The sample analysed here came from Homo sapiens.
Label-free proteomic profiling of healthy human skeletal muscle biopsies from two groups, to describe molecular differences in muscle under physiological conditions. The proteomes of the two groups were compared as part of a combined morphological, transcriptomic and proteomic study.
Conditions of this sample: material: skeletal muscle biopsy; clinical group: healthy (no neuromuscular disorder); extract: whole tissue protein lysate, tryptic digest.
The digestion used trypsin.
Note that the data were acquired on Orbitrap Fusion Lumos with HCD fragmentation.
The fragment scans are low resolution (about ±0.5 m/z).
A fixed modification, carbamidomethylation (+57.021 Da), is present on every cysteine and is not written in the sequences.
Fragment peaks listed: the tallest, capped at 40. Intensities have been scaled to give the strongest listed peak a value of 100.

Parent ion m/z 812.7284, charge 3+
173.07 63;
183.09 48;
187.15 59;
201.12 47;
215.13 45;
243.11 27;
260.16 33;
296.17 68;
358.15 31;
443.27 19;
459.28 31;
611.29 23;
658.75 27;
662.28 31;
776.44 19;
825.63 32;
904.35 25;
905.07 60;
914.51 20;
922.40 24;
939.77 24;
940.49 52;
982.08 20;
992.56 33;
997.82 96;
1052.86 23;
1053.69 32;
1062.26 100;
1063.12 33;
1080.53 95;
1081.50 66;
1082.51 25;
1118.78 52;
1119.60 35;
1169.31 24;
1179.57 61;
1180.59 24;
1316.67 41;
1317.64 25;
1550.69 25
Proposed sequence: VTLEDAGTVSFHVGTCSSEAQLK (confidence 99%)
Modifications: only the fixed ones | Elemental formula: C103H166N28O38S | Theoretical neutral mass: 2435.1639 Da | Precursor error: -0.2 ppm | Explained intensity: 68% | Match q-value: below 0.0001 | From protein: Obscurin (OBSCN, Q5VST9) | Protein positions: 4313-4335 | Protein's organism: Homo sapiens | Neutral mass: 2435.163 Da
Peaks accounted for:
y_20++: 1062.26
y_19++: 997.82
y_10: 1080.53
b_3-H2O: 296.17
y_10 isotope: 1081.50
a_2: 173.07
y_11: 1179.57
y_21++: 1118.78
b_2-H2O: 183.09
b_2: 201.12
y_12: 1316.67
y_2: 260.16
y_15++: 825.63
y_4: 459.28
y_12++: 658.75
y_2-NH3: 243.11
y_17++ or y_8-H2O: 904.35
y_12 isotope: 1317.64
y_14: 1550.69
y_22++: 1169.31
y_8: 922.40
y_18++: 939.77
y_11 isotope: 1180.59
b_6-H2O: 611.29
b_4: 443.27